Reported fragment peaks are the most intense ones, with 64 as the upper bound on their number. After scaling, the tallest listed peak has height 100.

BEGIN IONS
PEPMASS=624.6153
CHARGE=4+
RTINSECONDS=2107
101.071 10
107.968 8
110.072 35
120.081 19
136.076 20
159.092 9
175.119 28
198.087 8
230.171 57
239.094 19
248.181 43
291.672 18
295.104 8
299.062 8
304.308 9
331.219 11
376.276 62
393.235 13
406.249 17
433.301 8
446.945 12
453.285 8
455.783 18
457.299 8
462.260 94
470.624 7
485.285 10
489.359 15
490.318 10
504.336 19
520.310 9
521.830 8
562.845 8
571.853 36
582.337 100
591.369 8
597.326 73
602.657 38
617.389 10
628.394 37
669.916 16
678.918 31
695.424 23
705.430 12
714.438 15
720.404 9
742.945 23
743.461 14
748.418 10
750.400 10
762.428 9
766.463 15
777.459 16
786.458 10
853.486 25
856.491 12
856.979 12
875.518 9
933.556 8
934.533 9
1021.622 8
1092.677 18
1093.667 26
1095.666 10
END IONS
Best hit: (+229.16)-K(+229.16)APGTQTLTAGSASALPGVGPR [firm]
Modified residues: a TMT 6/10/11-plex tag on the N-terminus and a TMT 6/10/11-plex tag on K1
Formula: C103[13C]8H189N29[15N]2O33
Calculated mass: 2494.4273 Da
Intensity explained: 40%
Bond coverage: 13 of 21
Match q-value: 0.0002
Protein: Oxysterol-binding protein (Osbpl7, A0ABK0L2K0)
Residues: 155-176
Neutral mass: 2494.432 Da
Identified fragments: immonium Q = 101.071, y1+ = 175.119, tag ion = 230.171, y6++ = 291.672, b5++ = 457.299, y5+ = 485.285, b7-H2O++ = 562.845, b7++ = 571.853, y6+ = 582.337, b8++ = 628.394, b9-H2O++ = 669.916, b9++ = 678.918, y7+ = 695.424, b10-H2O++ = 705.430, b10++ = 714.438, b11++ = 742.945, y8+ = 766.463, b12-H2O++ = 777.459, b12++ = 786.458, y9+ = 853.486, b14-H2O++ = 856.491, b14-NH3++ = 856.979

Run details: The sample was prepared from Rattus norvegicus. Experimental condition: material: adenohypophysis; multiplexed conditions: negative control and GnRH (gonadorelin) treated. Digestion was done with trypsin. Acquired on Q Exactive HF with HCD.